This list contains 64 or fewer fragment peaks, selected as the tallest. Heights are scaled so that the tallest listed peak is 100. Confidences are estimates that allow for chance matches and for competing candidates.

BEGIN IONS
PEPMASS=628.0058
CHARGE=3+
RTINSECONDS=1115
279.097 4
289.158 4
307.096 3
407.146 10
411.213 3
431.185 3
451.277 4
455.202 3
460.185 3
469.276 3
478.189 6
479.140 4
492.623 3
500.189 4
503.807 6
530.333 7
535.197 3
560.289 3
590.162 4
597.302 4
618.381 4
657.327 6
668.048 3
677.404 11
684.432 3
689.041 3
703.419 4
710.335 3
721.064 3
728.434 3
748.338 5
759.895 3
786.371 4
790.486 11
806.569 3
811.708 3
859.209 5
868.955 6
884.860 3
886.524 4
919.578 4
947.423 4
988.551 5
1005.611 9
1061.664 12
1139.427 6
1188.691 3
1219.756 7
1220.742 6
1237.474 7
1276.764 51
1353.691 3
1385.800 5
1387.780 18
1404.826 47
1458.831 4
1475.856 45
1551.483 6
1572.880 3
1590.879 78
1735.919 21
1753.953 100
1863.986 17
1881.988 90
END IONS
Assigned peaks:
279.097 → int YD
289.158 → y3
451.277 → y8-NH3^2+
478.189 → b5
530.333 → y5
677.404 → y6
790.486 → y7
868.955 → y16-NH3^2+
1005.611 → y9
1276.764 → y12
1387.780 → y13-NH3
1404.826 → y13
1458.831 → y14-NH3
1475.856 → y14
1572.880 → y15-H2O
1590.879 → y15
1735.919 → y16-H2O
1753.953 → y16
1881.988 → precursor
Call: GAYDAQGTLSKIFKLGGR, 0.99
Mods: none
Formula: C84H136N24O25
Theoretical neutral mass: 1881.0108 Da
Mass error: -8.1 ppm
Bonds covered: 10 of 17
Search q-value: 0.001
Source protein: Myelin basic protein (Mbp, P02688)
Position in protein: 167-184
Precursor neutral mass: 1880.996 Da

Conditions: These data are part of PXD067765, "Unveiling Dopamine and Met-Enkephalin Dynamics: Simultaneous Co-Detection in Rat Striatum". The material is from Rattus norvegicus. Sample details: material: striatal slice releasate; extract: C18 microbead capture. The peptides went into the measurement without being digested by a protease. Spectrometer: timsTOF Pro 2.